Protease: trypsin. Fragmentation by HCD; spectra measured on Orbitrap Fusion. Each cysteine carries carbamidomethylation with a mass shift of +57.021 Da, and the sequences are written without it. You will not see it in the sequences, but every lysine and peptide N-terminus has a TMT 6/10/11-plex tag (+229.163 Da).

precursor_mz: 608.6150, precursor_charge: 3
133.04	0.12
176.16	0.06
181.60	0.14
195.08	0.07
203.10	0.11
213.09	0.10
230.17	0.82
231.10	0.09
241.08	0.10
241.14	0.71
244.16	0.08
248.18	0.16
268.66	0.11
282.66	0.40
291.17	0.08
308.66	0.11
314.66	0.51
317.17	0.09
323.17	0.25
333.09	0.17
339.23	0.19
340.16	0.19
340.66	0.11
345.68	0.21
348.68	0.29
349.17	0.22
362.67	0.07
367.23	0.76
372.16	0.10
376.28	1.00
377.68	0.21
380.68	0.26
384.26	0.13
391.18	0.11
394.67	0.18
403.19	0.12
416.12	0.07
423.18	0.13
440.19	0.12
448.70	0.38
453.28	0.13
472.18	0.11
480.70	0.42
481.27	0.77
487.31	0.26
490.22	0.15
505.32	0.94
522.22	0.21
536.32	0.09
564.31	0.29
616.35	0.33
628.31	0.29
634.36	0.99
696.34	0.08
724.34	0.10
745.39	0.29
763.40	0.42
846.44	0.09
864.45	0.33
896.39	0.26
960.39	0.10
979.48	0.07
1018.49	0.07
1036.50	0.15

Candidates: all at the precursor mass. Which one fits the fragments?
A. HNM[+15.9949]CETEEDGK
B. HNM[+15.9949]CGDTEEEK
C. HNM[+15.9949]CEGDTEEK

B. Matching the b and y ions to the spectrum gives 8 for A, 16 for B and 10 for C.

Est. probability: 0.99
Assigned peaks:
y1	376.28
y3	634.36
y2	505.32
whole tag	230.17
b2	481.27
b1	367.23
b2^2	241.14
b3^2	314.66
b6^2	480.70
y4	763.40
y5	864.45
y3-18	616.35
b3-64	564.31
b3	628.31
y4-18	745.39
b6-64	896.39
y2-18	487.31
b7-18^2	522.22
a1	339.23
b4^2	394.67
CGD internal	333.09
y7	1036.50
b5^2	423.18
a2	453.28
Imm-C(cam)	133.04
b6-17^2	472.18
TE-28 internal	203.10
b6	960.39
TE-18 internal	213.09
b4-64	724.34
y5-18	846.44
TE internal	231.10
y2-18^2	244.16
y7-18	1018.49
y6	979.48